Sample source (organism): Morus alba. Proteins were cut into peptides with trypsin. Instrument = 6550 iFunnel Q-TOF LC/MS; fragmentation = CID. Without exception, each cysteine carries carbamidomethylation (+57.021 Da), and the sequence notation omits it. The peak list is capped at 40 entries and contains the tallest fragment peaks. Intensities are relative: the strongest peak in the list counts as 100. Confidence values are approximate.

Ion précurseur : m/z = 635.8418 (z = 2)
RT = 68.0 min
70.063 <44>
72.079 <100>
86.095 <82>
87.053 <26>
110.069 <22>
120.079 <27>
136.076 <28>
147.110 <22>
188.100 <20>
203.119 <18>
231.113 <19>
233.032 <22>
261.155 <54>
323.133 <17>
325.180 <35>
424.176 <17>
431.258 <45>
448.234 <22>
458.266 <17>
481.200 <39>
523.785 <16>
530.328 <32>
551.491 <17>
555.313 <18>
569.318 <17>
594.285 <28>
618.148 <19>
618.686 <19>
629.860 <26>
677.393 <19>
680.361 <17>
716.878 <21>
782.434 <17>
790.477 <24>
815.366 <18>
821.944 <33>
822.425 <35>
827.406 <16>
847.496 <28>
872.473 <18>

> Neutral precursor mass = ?
The expression (m/z − 1.00728) × 2 evaluates to 1269.669 Da.

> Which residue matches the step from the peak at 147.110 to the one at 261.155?
Gap of 114.045 observed, consistent with residue mass 114.043 for asparagine (N).

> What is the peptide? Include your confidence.
[-17.0265]-QPNTGLFVGLNK - 99%

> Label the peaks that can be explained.
72.079 = immonium V, 86.095 = immonium L/I, 261.155 = y2, 431.258 = y4, 70.063 = immonium P, 481.200 = b5, 530.328 = y5, 594.285 = b6, 847.496 = y8, 120.079 = immonium F, 790.477 = y7, 147.110 = y1, 677.393 = y6, 323.133 = b3, 424.176 = b4

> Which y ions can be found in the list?
y1, y2, y4, y5, y6, y7 and y8.

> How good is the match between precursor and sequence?
Referenced to the computed m/z of 635.8431, the error is -2.1 ppm.

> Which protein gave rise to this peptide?
60S ribosomal protein L36 (L484_006513, W9SA24, Morus notabilis), residues 73 to 84; it is shared, with other genes numbering 1.